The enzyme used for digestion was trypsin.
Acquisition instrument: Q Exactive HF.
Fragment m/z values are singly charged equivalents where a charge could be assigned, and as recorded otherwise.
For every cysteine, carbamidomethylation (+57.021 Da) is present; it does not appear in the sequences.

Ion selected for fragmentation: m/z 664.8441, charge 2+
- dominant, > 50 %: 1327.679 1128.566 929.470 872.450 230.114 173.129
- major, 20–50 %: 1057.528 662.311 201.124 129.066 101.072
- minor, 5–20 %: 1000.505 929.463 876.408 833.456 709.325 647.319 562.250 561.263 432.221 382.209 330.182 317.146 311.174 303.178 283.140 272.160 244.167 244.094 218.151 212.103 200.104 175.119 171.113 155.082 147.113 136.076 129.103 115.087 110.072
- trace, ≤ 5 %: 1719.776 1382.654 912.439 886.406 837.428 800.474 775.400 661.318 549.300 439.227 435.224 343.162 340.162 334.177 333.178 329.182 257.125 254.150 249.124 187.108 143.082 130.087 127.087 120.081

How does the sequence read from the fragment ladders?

Precursor at m/z 664.8441 and 2+, hence neutral mass 1327.674 Da.

y ladder, starting at 19.018 for water plus a proton, read from the C-terminus:
y1 175.119: +156.101 = R
y? 303.178: +128.059 = a gap, perhaps Q, or A + G
y? 432.221: +129.043 = E
y? 561.263: +129.042 = E
y? 662.311: +101.048 = T
y? 775.400: +113.089 = L/I
y? 872.450: +97.050 = P
y? 929.470: +57.020 = G
y? 1000.505: +71.035 = A
y? 1057.528: +57.023 = G
y? 1128.566: +71.038 = A
Delta (MH+ - last y): 200.11 = a gap, perhaps L/I + S, or T + V

Here is the b series, read from the N-terminus and starting from a proton (1.007):
b2 201.124: +200.117 = a gap, perhaps L/I + S, or T + V
b3 272.160: +71.036 = A
b4 329.182: +57.022 = G

The steps fix <gap 200.117>AGAGPLTEE<gap 128.059>R, where a mass stands for residues that they leave open. L is written for L/I.

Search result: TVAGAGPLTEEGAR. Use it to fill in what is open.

TV accounts for the 200.117 gap (calc. 200.116).
GA accounts for the 128.059 gap (calc. 128.059).
The whole peptide comes to 1327.673 Da, against 1327.674 measured.

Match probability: 99%
Interpreted peaks: 175.119 = y1; 303.178 = y3; 432.221 = y4; 561.263 = y5; 662.311 = y6; 775.400 = y7; 872.450 = y8; 929.470 = y9; 1000.505 = y10; 1057.528 = y11; 1128.566 = y12; 201.124 = b2; 272.160 = b3; 329.182 = b4; 912.439 = y9-NH3; 254.150 = b3-H2O; 311.174 = b4-H2O; 382.209 = b5-H2O; 439.227 = b6-H2O; 173.129 = a2; 244.167 = a3; 101.072 = internal AG-CO; 127.087 = internal GP-CO; 129.066 = internal AG; 155.082 = internal GP; 171.113 = internal VA; 200.104 = internal AGA; 257.125 = internal AGAG; 283.140 = internal GAGP